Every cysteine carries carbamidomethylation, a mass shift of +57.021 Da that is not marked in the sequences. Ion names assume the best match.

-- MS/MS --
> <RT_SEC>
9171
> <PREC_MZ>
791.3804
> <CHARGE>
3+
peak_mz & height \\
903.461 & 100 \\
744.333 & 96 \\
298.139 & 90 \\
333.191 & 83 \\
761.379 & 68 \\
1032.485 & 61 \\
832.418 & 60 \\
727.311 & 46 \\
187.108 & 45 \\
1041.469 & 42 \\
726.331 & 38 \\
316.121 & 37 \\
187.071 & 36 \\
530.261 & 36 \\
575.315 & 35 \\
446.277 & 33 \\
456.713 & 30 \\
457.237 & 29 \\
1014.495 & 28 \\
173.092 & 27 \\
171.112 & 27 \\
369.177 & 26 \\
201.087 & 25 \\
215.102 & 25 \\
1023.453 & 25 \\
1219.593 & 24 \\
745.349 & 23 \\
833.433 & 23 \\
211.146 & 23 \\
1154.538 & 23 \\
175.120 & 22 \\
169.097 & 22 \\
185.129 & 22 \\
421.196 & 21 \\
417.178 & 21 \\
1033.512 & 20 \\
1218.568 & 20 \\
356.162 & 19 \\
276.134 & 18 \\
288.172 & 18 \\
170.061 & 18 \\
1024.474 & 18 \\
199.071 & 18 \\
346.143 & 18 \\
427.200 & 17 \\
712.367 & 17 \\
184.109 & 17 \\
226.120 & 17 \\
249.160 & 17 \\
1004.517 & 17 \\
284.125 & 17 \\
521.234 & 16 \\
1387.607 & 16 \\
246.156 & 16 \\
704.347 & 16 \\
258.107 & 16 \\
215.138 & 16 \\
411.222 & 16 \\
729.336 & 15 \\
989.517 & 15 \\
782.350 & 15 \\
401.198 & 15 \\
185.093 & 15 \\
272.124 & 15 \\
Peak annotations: 333.191 y2 +WK | 446.277 y3 +L | 575.315 y4 +E | 761.379 y6 +GE | 832.418 y7 +A | 903.461 y8 +A | 1032.485 y9 +E | 1218.568 y10 +W | 744.333 b7 | 1041.469 b10 +PAE | 1154.538 b11 +L | 1014.495 y9-H2O | 356.162 b3-NH3 | 427.200 b4-NH3 | 726.331 b7-H2O | 727.311 b7-NH3 | 1023.453 b10-H2O | 169.097 int(PA) | 173.092 int(AE-CO) | 185.129 int(LA) | 187.071 int(EG) | 201.087 int(AE) | 258.107 int(AEG) | 272.124 int(EAA) | 298.139 int(PAE) | 411.222 int(PAEL)
Hits:
- QMLAEGNPAELWEAAGEELWK, probability 99%
Elemental formula: C106H158N26O34S; Share of listed intensity explained: 57%; Protein: SoxAX cytochrome complex subunit A (soxA, Q1LHT4); Location: 58-78; Species: Cupriavidus metallidurans; Order not fixed by the main ion series: Q1-N7, P8-E10, G16-E17, W20-K21

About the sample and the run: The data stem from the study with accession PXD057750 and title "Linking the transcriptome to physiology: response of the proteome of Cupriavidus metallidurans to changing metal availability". Sample species: Cupriavidus metallidurans CH34. The sample: medium: Tris-buffered mineral salt medium with sodium gluconate. Proteins were cut into peptides with trypsin. Acquisition: HCD on Orbitrap Exploris 480.